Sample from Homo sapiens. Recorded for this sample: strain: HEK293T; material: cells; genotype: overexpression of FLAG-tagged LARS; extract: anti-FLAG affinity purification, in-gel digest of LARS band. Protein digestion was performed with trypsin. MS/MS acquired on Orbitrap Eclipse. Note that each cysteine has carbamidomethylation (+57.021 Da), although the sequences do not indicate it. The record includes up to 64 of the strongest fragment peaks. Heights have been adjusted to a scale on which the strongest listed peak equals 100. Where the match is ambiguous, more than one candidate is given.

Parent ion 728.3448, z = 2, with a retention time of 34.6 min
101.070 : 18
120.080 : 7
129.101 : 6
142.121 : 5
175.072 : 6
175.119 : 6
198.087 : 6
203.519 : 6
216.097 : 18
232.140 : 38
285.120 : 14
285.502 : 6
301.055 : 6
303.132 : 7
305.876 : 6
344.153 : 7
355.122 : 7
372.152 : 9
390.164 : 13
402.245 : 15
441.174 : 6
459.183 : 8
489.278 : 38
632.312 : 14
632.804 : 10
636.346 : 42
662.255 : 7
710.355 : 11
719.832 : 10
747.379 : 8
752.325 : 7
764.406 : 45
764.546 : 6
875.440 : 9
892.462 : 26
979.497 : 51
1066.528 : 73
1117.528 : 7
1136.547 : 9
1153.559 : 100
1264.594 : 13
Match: SSQSSSQQFSGIGR
Posterior probability: 99%
Modifications: none | Theoretical neutral mass: 1454.6750 Da | Precursor error: +0.0 ppm | Share of listed intensity explained: 86% | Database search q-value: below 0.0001 | From protein: Probable ATP-dependent RNA helicase DDX17 (DDX17, Q92841) | Protein's organism: Homo sapiens | Precursor neutral mass: 1454.675 Da | Order taken from the database: G11-I12
Ions assigned: 101.07 imm. Q; 120.08 imm. F; 175.07 b2; 175.12 y1; 198.09 internal SQ-H2O; 216.10 internal SQ; 232.14 y2; 285.12 b3-H2O; 303.13 b3; 372.15 b4-H2O; 390.16 b4; 402.25 y4; 459.18 b5-H2O; 489.28 y5; 632.31 y12-H2O^2; 632.80 y12-NH3^2; 636.35 y6; 719.83 precursor-NH3^2; 747.38 y7-NH3; 764.41 y7; 875.44 y8-NH3; 892.46 y8; 979.50 y9; 1066.53 y10; 1153.56 y11; 1264.59 y12-NH3